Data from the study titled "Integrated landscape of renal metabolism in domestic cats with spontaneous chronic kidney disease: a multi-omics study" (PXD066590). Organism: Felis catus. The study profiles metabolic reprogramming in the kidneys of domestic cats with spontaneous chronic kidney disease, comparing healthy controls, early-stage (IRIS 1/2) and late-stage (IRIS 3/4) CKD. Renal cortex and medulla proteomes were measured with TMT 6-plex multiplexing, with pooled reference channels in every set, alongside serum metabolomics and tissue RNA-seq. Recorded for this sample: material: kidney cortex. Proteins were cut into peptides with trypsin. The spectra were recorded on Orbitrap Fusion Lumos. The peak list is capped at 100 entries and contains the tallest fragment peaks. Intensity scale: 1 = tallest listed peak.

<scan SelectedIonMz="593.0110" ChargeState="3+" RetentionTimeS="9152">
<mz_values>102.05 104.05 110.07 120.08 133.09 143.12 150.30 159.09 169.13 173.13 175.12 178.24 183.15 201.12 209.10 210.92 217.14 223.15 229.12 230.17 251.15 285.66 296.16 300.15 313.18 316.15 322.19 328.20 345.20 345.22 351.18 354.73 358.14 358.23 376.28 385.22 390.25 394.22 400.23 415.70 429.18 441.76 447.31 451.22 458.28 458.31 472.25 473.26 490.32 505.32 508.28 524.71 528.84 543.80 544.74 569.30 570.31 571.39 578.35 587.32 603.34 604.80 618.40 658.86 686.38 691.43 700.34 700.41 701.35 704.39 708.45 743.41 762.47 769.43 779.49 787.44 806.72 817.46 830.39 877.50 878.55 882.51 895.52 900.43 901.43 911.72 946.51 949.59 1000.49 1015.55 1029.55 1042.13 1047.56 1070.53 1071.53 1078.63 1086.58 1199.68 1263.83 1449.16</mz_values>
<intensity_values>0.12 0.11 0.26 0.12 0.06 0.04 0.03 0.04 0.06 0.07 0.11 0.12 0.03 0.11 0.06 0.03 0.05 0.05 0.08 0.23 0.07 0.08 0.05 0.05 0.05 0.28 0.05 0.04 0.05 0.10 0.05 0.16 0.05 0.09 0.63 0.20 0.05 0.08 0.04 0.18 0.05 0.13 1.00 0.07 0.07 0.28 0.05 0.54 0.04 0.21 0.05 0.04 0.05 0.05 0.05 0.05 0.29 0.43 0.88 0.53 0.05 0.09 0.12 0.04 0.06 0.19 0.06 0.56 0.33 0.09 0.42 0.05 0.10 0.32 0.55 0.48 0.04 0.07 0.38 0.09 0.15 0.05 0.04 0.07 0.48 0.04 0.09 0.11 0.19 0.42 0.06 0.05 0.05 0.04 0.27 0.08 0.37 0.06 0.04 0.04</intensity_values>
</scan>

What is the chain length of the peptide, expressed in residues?
12 residues long.

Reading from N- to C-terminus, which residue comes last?
K (lysine).

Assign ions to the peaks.
376.28	y1 +K(+229.16)
447.31	y2 +A
578.35	y3 +M
691.43	y4 +L
762.47	y5 +A
877.50	y6 +D
345.20	b1 +(+229.16)-D
458.28	b2 +L
587.32	b3 +E
700.41	b4 +I
787.44	b5 +S
1015.55	b7 +ID
1086.58	b8 +A
1199.68	b9 +L
769.43	b5-H2O
882.51	b6-H2O
300.15	internal-IDA
316.15	internal-SID
102.05	imm E
104.05	imm M
230.17	cleaved tag

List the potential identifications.
(+229.16)-DLEISIDALMAK(+229.16), near certain, 99%
Another precursor seems to contribute: (+229.16)-QDPMEAVAHILGIR/3 at m/z 593.66, with y1 175.12, y3 345.22, y4 458.31, b2 473.26, b3 570.31, y5 571.39, b4 701.35, y6 708.45, y7 779.49, b5 830.39, y8 878.55, b6 901.43, y9 949.59, b7 1000.49, b8 1071.53, y10 1078.63